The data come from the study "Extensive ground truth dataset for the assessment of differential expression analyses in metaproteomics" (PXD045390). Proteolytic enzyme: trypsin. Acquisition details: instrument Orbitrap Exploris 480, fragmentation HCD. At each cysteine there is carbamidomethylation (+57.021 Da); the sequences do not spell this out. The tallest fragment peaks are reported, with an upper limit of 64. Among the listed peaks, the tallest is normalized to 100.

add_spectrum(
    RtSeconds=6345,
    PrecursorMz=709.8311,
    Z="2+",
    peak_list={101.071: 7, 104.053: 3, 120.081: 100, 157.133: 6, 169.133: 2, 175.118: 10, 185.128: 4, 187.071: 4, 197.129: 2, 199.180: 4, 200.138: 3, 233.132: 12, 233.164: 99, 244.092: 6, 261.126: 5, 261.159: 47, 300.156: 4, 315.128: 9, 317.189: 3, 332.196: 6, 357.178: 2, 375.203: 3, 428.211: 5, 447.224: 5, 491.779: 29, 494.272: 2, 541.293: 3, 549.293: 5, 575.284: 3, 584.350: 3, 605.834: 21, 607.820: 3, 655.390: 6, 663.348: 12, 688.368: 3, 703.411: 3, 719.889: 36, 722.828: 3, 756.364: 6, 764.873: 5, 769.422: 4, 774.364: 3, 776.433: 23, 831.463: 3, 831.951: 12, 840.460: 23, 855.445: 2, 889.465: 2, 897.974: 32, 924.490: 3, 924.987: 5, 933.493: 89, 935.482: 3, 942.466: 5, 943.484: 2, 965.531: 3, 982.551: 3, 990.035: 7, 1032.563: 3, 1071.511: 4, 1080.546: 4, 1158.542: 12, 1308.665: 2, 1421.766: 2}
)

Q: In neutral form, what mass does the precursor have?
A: 1417.648 Da, where the mass equals 2 times (m/z − 1.00728).

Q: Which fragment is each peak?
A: 175.118 y1, 494.272 y4, 756.364 y6, 855.445 y7, 942.466 y8, 1071.511 y9, 1158.542 y10, 261.126 b2, 197.129 b2-CH4SO, 233.132 a2, 104.053 imm. M, 120.081 imm. F

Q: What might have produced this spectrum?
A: {"M(ox)LSESVFDAFTR": "confident"}
Looks chimeric with: FLADQILDIDGRNPQLAAR (3+, m/z 709.38): 261.159 b2, 332.196 b3, 447.224 b4, 575.284 b5, 655.390 y6, 688.368 b6, 982.551 y9